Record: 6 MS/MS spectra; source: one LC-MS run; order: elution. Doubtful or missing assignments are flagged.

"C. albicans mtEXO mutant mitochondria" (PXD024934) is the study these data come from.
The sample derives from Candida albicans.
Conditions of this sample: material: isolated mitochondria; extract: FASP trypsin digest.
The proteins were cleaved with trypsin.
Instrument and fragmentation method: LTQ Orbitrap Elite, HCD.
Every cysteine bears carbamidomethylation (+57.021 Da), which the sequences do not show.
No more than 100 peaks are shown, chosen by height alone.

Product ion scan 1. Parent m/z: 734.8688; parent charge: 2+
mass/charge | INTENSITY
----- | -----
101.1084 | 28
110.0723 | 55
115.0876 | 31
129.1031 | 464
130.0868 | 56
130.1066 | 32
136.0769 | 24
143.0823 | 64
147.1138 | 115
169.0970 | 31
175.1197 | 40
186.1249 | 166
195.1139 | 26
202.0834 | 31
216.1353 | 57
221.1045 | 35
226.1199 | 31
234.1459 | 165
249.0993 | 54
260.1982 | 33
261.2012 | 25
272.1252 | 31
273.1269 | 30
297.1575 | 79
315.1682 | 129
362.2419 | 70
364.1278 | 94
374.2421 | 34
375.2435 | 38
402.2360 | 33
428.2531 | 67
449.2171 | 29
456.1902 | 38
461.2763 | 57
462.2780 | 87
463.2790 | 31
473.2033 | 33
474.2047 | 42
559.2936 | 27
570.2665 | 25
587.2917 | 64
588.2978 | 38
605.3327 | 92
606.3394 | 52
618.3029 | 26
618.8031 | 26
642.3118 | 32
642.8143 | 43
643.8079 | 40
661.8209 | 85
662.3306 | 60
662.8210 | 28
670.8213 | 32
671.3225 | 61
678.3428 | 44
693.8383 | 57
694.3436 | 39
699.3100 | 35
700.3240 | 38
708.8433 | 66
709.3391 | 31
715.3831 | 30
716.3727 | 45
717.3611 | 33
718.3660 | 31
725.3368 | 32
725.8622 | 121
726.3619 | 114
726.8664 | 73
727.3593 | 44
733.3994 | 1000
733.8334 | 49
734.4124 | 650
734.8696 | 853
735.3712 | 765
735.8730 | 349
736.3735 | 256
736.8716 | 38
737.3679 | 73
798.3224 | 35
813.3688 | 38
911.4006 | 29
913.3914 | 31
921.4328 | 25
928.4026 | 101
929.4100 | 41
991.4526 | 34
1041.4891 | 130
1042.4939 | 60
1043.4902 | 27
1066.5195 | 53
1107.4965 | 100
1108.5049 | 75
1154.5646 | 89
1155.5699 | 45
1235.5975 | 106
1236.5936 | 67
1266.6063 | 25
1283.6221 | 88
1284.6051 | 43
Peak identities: 101.1084 is immonium K, 129.1031 is y(1)-H2O+, 130.0868 is y(1)-NH3+, 130.1066 is y(1)-H2O+ isotope, 147.1138 is y(1)+, 169.0970 is b(2)-NH3+, 186.1249 is b(2)+, 216.1353 is y(2)-H2O+, 234.1459 is y(2)+, 297.1575 is b(3)-H2O+, 315.1682 is b(3)+, 362.2419 is y(3)+, 428.2531 is b(4)+, 456.1902 is y(8)-NH3++, 618.3029 is b(11)++, 618.8031 is b(11)++ isotope, 642.3118 is y(11)++, 642.8143 is y(11)++ isotope, 661.8209 is b(12)++, 678.3428 is b(6)+, 725.8622 is precursor-H2O++, 726.3619 is precursor-H2O++ isotope, 726.8664 is precursor-H2O++ 2nd isotope, 734.8696 is precursor++, 735.3712 is precursor++ isotope, 735.8730 is precursor++ 2nd isotope, 736.3735 is precursor++ 3rd isotope, 928.4026 is y(8)+, 929.4100 is y(8)+ isotope, 1041.4891 is y(9)+, 1042.4939 is y(9)+ isotope, 1043.4902 is y(9)+ 2nd isotope, 1107.4965 is b(10)+, 1108.5049 is b(10)+ isotope, 1154.5646 is y(10)+, 1155.5699 is y(10)+ isotope, 1235.5975 is b(11)+, 1236.5936 is b(11)+ isotope, 1283.6221 is y(11)+
Best hit: GKELLDEANDKSK plus a sodium ion in place of a proton (+21.982 Da), site not determined - high

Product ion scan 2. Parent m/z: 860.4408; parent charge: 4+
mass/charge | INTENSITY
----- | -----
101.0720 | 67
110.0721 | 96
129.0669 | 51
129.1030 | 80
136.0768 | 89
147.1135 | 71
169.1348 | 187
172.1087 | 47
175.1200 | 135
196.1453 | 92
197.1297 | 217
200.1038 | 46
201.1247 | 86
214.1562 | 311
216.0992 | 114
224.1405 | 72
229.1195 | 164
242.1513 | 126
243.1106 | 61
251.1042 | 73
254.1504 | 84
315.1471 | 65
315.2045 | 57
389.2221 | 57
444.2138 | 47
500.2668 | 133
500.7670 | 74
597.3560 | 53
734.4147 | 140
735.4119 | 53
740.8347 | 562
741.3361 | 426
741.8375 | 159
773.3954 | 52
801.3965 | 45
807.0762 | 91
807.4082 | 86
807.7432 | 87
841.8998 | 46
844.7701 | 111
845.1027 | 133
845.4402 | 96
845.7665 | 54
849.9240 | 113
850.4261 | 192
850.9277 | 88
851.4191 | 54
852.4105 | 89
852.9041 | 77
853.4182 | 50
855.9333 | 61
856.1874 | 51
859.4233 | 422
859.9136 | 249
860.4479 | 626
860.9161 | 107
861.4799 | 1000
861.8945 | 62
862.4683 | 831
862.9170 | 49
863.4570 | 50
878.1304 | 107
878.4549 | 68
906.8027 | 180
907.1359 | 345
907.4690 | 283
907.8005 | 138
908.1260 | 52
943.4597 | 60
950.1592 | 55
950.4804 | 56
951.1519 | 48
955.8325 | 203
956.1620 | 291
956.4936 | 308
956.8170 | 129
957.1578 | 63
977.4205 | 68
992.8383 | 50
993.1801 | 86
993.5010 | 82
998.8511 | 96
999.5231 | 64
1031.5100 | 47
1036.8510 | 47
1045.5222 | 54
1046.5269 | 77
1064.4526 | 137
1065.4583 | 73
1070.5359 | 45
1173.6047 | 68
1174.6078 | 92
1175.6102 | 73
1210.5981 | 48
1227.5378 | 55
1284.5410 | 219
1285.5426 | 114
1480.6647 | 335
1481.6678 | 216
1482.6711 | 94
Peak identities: 101.0720 is immonium Q, 110.0721 is immonium H, 175.1200 is y(1)+, 201.1247 is a(2)+, 229.1195 is b(2)+, 444.2138 is b(4)+, 500.2668 is y(8)++, 500.7670 is y(8)++ isotope, 597.3560 is y(5)+, 734.4147 is y(6)+, 735.4119 is y(6)+ isotope, 773.3954 is y(20)+++, 807.0762 is y(21)+++, 807.4082 is y(21)+++ isotope, 807.7432 is y(21)+++ 2nd isotope, 844.7701 is y(22)+++, 845.1027 is y(22)+++ isotope, 845.4402 is y(22)+++ 2nd isotope, 850.4261 is y(15)++, 850.9277 is y(15)++ isotope, 862.4683 is y(7)+, 906.8027 is y(24)+++, 907.1359 is y(24)+++ isotope, 907.4690 is y(24)+++ 2nd isotope, 907.8005 is y(24)+++ 3rd isotope, 955.8325 is y(25)+++, 956.1620 is y(25)+++ isotope, 956.4936 is y(25)+++ 2nd isotope, 1210.5981 is b(22)-H2O++
Best hit: IDTNQFSVITHDRPLVGGKDEDHQHTLHAR with an M+2 precursor - very high

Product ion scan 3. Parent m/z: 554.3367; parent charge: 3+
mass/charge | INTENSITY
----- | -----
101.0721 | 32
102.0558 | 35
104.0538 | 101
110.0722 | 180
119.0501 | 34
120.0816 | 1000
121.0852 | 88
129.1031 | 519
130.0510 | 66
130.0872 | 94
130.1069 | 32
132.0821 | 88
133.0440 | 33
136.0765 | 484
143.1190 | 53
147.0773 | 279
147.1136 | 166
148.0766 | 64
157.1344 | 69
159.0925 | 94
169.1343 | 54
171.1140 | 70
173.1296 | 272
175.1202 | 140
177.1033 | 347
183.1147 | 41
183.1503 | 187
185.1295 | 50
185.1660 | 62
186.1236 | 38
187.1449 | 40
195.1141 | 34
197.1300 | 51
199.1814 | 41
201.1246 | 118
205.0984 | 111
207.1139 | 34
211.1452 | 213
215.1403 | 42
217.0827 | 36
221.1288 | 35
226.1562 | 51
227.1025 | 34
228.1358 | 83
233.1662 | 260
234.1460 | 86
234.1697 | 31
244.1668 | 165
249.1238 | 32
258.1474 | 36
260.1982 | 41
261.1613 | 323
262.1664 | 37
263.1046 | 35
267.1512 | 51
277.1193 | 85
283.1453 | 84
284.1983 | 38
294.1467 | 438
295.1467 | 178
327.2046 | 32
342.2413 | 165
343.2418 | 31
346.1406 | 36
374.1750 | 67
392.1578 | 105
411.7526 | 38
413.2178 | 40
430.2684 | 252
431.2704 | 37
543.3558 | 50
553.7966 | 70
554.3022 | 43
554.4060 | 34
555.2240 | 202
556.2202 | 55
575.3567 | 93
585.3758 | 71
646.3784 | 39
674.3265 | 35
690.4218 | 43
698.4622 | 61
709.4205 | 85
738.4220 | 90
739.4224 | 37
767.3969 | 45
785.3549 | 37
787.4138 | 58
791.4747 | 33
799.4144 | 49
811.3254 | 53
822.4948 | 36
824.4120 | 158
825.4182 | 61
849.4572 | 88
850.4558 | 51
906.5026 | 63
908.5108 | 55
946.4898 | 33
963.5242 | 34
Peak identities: 102.0558 is immonium E, 120.0816 is immonium F, 121.0852 is immonium F isotope, 129.1031 is y(1)-H2O+, 130.0872 is y(1)-NH3+, 130.1069 is y(1)-H2O+ isotope, 147.1136 is y(1)+, 173.1296 is a(2)+, 183.1147 is b(2)-H2O+, 201.1246 is b(2)+, 226.1562 is y(2)-H2O+, 244.1668 is y(2)+, 327.2046 is int. LNV, 374.1750 is int. PEF, 585.3758 is y(5)+, 698.4622 is y(6)+, 849.4572 is b(7)+, 850.4558 is b(7)+ isotope
Best hit: LSFKPEFILNVKPK with an M+1 precursor - high

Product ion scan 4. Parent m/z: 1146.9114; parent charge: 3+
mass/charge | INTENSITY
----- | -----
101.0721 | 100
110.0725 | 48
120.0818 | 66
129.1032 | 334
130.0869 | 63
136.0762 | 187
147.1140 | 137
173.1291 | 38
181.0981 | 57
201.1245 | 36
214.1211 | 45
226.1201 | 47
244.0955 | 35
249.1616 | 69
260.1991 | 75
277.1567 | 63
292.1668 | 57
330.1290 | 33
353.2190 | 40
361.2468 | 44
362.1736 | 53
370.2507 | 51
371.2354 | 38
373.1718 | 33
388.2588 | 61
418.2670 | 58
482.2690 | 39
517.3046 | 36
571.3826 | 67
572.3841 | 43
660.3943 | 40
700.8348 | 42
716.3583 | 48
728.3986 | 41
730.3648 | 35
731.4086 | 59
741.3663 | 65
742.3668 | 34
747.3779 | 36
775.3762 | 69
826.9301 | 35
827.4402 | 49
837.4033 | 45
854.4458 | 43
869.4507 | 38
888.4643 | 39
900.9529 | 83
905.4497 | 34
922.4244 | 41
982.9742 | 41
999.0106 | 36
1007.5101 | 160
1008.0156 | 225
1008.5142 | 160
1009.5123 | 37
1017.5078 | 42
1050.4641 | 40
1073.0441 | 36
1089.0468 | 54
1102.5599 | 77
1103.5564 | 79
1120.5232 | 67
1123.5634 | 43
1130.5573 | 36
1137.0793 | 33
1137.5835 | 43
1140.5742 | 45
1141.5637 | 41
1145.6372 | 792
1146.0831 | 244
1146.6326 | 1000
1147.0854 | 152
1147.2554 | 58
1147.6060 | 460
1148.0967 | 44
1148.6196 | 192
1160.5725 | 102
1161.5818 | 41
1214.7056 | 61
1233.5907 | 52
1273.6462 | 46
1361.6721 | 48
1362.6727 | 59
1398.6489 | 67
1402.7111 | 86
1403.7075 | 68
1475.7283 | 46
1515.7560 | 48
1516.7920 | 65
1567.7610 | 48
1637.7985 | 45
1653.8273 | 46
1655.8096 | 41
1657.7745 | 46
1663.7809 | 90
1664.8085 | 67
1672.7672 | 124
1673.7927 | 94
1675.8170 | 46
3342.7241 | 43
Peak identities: 101.0721 is immonium Q, 120.0818 is immonium F, 129.1032 is y(1)-H2O+, 130.0869 is y(1)-NH3+, 136.0762 is immonium Y, 147.1140 is y(1)+, 173.1291 is y(3)++, 353.2190 is b(3)-H2O+, 371.2354 is b(3)+, 716.3583 is b(6)+, 837.4033 is y(14)++, 982.9742 is y(16)++, 1103.5564 is y(18)++, 1120.5232 is b(9)+, 1233.5907 is b(10)+, 1361.6721 is b(11)+, 1362.6727 is b(11)+ isotope, 1475.7283 is y(24)-NH3++, 1637.7985 is b(13)+, 1655.8096 is y(27)++, 1673.7927 is y(14)+
Best hit: KLETEDEFQIQIYKPYGNYN(deam)NYEVNVVK - very low or KLETEDEFQIQIYKPYGNYNN(deam)YEVNVVK - very low or KLETEDEFQIQIYKPYGNYNNYEVN(deam)VVK - very low or KLETEDEFQIQIYKPYGN(deam)YNNYEVNVVK - very low

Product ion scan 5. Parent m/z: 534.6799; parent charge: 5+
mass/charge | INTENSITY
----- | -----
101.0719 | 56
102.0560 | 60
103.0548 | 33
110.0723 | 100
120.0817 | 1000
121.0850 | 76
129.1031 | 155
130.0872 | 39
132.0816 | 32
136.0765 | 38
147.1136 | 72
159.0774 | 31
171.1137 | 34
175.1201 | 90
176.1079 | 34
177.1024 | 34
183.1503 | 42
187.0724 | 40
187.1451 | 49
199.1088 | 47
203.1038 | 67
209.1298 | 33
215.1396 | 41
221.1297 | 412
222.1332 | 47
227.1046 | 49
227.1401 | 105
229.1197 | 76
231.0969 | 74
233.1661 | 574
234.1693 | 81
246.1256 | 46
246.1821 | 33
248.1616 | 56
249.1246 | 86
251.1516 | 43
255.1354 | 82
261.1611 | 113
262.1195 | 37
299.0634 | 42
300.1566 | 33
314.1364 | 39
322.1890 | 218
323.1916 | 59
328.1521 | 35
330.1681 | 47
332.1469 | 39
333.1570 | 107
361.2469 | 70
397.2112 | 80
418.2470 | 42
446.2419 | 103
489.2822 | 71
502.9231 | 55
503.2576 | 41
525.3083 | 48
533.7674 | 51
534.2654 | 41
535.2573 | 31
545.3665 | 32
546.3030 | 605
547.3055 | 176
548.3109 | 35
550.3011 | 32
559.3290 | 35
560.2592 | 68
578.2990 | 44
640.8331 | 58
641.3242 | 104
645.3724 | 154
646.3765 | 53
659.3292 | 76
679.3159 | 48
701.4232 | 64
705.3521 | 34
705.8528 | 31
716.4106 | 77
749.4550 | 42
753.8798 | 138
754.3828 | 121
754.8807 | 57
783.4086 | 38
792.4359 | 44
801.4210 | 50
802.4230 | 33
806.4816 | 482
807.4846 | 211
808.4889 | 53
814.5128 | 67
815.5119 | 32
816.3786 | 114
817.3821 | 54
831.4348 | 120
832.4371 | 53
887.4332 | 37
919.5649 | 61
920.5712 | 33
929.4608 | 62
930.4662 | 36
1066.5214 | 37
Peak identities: 101.0719 is immonium Q, 102.0560 is immonium E, 110.0723 is immonium H, 120.0817 is immonium F, 121.0850 is immonium F isotope, 175.1201 is y(1)+, 221.1297 is a(2)+, 222.1332 is a(2)+ isotope, 249.1246 is b(2)+, 300.1566 is int. LGE, 322.1890 is y(2)+, 323.1916 is y(2)+ isotope, 328.1521 is int. PET, 397.2112 is int. PLGE, 502.9231 is y(12)+++, 503.2576 is y(12)+++ isotope, 578.2990 is int. PETLH, 640.8331 is y(10)++, 679.3159 is y(5)+, 705.3521 is y(11)++, 705.8528 is y(11)++ isotope, 753.8798 is y(12)++, 754.3828 is y(12)++ isotope, 754.8807 is y(12)++ 2nd isotope, 801.4210 is y(13)-H2O++, 816.3786 is y(6)+, 817.3821 is y(6)+ isotope, 929.4608 is y(7)+, 930.4662 is y(7)+ isotope, 1066.5214 is y(8)+
Best hit: TFEFKPLGEIPETLHIHNQDFR with an M+1 precursor - high

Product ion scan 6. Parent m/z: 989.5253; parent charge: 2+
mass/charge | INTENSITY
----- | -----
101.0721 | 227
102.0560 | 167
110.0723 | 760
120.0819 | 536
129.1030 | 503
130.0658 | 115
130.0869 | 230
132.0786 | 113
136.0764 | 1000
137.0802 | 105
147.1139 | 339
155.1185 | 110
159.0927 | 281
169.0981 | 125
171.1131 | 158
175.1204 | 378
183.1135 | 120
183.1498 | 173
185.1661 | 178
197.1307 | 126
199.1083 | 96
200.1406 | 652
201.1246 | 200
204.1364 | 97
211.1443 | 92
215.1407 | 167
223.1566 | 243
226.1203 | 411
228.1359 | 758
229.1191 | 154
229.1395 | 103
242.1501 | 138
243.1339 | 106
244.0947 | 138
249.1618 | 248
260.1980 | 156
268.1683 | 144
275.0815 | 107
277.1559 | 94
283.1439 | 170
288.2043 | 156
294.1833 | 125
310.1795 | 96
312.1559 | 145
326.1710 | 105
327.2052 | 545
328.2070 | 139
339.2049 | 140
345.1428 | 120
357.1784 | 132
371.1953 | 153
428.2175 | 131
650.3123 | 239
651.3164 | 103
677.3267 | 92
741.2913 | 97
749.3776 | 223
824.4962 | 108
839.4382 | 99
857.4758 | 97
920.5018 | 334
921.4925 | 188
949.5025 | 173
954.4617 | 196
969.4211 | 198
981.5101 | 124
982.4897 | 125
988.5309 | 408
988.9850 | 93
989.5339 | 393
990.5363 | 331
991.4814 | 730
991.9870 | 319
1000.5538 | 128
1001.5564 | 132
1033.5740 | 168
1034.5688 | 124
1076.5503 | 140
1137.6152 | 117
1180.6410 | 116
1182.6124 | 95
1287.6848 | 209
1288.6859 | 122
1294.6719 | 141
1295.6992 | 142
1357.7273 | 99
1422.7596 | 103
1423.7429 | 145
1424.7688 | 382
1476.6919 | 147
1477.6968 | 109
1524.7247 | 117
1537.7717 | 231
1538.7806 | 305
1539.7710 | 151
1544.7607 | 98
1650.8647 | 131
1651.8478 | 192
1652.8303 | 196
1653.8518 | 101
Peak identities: 101.0721 is immonium Q, 120.0819 is immonium F, 136.0764 is immonium Y, 137.0802 is immonium Y isotope, 175.1204 is y(1)+, 200.1406 is a(2)+, 228.1359 is b(2)+, 229.1395 is b(2)+ isotope, 288.2043 is y(2)+, 310.1795 is b(3)-NH3+, 327.2052 is b(3)+, 328.2070 is b(3)+ isotope, 357.1784 is int. IDQ, 920.5018 is y(7)+, 989.5339 is precursor++, 1033.5740 is y(8)+, 1034.5688 is y(8)+ isotope, 1180.6410 is y(9)+, 1295.6992 is y(10)+, 1423.7429 is y(11)+, 1538.7806 is y(12)+, 1539.7710 is y(12)+ isotope, 1651.8478 is y(13)+
Best hit: NLVIDQN(deam)FINNQYLLR - high